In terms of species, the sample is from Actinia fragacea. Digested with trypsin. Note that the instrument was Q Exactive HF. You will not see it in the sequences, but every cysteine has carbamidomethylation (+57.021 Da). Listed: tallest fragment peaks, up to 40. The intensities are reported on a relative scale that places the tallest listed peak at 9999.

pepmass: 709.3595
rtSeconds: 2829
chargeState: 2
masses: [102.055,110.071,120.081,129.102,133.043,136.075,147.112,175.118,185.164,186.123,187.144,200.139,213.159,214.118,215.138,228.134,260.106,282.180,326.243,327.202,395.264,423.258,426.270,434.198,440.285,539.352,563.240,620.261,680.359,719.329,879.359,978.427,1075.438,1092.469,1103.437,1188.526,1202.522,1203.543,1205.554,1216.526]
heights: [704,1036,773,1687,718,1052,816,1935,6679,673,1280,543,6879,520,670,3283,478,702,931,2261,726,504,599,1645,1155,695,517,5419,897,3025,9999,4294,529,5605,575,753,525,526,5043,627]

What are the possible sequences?
* LVLNVCVGESGDR (almost certain)

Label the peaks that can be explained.
175.12: y1; 434.20: y4; 563.24: y5; 620.26: y6; 719.33: y7; 879.36: y8; 978.43: y9; 1092.47: y10; 1205.55: y11; 213.16: b2; 326.24: b3; 440.29: b4; 539.35: b5; 1075.44: y10-NH3; 1188.53: y11-NH3; 423.26: b4-NH3; 185.16: a2; 186.12: NV-CO internal; 200.14: LN-CO internal; 214.12: NV internal; 228.13: LN internal; 260.11: VC internal; 327.20: VLN internal; 426.27: VLNV internal; 102.06: Imm-E; 133.04: Imm-C(cam)

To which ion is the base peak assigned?
m/z: 879.359 | Ion: y8 | Description: the last 8 residues (CVGESGDR), charge 1+

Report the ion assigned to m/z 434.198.
m/z 434.198 is labelled y4, which refers to the last 4 residues (SGDR), charge 1+.

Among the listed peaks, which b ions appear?
b2, b3, b4 and b5.

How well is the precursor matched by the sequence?
By calculation the m/z is 709.3588, which means an error of +0.9 ppm.